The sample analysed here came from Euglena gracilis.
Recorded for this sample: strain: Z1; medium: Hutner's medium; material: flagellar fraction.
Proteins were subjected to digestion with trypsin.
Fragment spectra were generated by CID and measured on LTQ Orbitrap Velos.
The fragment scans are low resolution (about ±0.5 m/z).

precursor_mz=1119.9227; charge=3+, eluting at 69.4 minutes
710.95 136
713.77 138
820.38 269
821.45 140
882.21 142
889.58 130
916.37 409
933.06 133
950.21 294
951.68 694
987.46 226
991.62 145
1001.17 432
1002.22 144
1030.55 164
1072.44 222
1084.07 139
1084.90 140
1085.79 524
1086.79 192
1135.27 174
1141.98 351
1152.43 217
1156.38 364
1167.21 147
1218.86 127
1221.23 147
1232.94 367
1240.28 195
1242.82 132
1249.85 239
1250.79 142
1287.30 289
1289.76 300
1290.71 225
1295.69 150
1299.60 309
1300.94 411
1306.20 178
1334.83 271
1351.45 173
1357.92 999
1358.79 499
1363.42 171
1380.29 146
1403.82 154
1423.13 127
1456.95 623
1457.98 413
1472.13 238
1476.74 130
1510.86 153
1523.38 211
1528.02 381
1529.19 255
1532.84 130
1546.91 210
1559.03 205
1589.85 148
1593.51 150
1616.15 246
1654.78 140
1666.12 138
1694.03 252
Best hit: KLAD[+57.0215]NC[+57.0215]TGLQGFLAFHAVGGGTGSGLGALLLER
Chance of being right: 0.35
Observed mass: 3356.746 Da
Peaks accounted for:
mz,ion
1357.92,y(15)
951.68,b(17)^2
1456.95,y(16)
1085.79,y(11)
1358.79,y(15) M+1
1001.17,b(18)^2
1457.98,y(16) M+1
1300.94,y(14)
916.37,b(16)^2
1528.02,y(17) or b(31)^2
1334.83,a(12)
1694.03,b(15)
1249.85,y(26)^2
1072.44,y(22)^2
1523.38,y(30)^2
1546.91,b(14)
1559.03,y(31)^2
1030.55,b(9)
1221.23,y(25)^2
1380.29,y(28)^2
889.58,a(8)